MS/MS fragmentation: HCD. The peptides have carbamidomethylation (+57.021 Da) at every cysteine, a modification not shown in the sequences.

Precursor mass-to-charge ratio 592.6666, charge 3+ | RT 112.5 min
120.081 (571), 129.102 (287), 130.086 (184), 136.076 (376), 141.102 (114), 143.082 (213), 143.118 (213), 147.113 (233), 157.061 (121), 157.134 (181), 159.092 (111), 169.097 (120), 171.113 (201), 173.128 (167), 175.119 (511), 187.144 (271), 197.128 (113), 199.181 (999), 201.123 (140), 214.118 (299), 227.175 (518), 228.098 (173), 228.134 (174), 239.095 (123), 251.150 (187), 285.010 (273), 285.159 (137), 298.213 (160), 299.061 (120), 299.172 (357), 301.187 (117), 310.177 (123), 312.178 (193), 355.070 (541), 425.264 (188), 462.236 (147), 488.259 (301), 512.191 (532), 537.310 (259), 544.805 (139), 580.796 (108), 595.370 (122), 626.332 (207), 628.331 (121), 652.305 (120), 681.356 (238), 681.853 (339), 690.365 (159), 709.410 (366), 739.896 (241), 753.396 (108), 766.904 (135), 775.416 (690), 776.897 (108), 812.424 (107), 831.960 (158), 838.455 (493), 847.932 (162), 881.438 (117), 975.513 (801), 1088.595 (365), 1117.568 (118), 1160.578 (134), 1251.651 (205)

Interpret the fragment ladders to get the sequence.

Precursor m/z 592.6666 at 3+ works out to 1774.978 Da neutral mass.

We read the y series from the C-terminus, starting from water plus a proton (19.018):
y1 175.119: +156.101 = R
y2 312.178: +137.059 = H
y3 425.264: +113.086 = L/I
y5 595.370: +170.106 = a gap, perhaps A + V, or G + L/I
y6 709.410: +114.040 = N
y7 838.455: +129.045 = E
y8 975.513: +137.058 = H
y9 1088.595: +113.082 = L/I
y10 1251.651: +163.056 = Y
Spacing between the final y ion and MH+: 524.33 = an open gap

The b series goes from the N-terminus, and its starting value is a proton (1.007):
b2 227.175: +226.168 = a mass that would fit L/I + L/I
b3 298.213: +71.038 = A

From b 298.213, y 1251.651 and the neutral mass: 227.13 = a gap, perhaps A + R, or L/I + N, or Q + V

Putting the steps together: <226.168>A<227.13>YLHEN<170.106>LHR. This is not a full sequence. Any L could be I.

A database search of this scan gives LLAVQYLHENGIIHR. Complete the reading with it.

LL accounts for the 226.168 gap (calc. 226.168).
VQ accounts for the 227.13 gap (calc. 227.127).
GI accounts for the 170.106 gap (calc. 170.106).
Total: 1774.984 Da calculated, 1774.978 Da from the precursor.

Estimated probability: 0.99
Annotation: 199.181 is a2; 975.513 is y8; 775.416 is y13++; 227.175 is b2; 175.119 is y1; 838.455 is y7; 136.076 is Y immonium; 709.410 is y6; 1088.595 is y9; 299.172 is internal-AVQ; 681.853 is y11-NH3++; 488.259 is y8++; 739.896 is y12++; 681.356 is y11-H2O++; 143.118 is internal-AV-CO; 626.332 is y10++; 1251.651 is y10; 171.113 is internal-AV; 312.178 is y2; 425.264 is y3; 251.150 is internal-LH; 228.134 is internal-VQ; 298.213 is b3; 690.365 is y11++; 831.960 is y14++; 462.236 is internal-AVQY; 544.805 is y9++; 766.904 is y13-NH3++; 595.370 is y5